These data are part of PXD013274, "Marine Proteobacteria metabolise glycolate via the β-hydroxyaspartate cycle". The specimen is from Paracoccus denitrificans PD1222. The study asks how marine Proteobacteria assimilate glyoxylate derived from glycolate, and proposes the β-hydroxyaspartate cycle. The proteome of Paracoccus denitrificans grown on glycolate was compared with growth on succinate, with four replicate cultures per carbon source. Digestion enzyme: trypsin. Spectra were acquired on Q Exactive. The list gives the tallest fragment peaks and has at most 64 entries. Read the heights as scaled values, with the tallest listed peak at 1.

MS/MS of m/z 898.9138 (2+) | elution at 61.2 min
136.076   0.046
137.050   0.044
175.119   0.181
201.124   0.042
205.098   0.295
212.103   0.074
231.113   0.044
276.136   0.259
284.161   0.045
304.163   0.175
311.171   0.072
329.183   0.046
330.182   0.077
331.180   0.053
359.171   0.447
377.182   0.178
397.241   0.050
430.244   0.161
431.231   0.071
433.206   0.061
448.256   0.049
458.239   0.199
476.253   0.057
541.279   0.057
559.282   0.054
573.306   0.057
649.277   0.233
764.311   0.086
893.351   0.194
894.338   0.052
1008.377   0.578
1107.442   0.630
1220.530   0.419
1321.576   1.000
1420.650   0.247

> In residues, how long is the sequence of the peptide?
Residues: 16.

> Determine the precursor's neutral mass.
1795.813 Da, from (m/z − 1.00728) × 2.

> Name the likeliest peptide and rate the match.
FGATVTLVDEDSEEER, 0.99

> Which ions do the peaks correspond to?
y1 175.119; y2 304.163; y3 433.206; y5 649.277; y6 764.311; y7 893.351; y8 1008.377; y9 1107.442; y10 1220.530; y11 1321.576; y12 1420.650; b2 205.098; b3 276.136; b4 377.182; b5 476.253; b4-H2O 359.171; b5-H2O 458.239; b6-H2O 559.282; a5 448.256; internal TV 201.124; internal GATV 329.183

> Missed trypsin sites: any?
Zero missed sites.

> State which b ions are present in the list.
b2, b3, b4 and b5.

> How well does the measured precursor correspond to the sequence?
The computed m/z is 898.9129; the error is therefore +1.0 ppm.

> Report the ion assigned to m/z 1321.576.
m/z 1321.576 is y11: the last 11 residues (TLVDEDSEEER), charge 1+.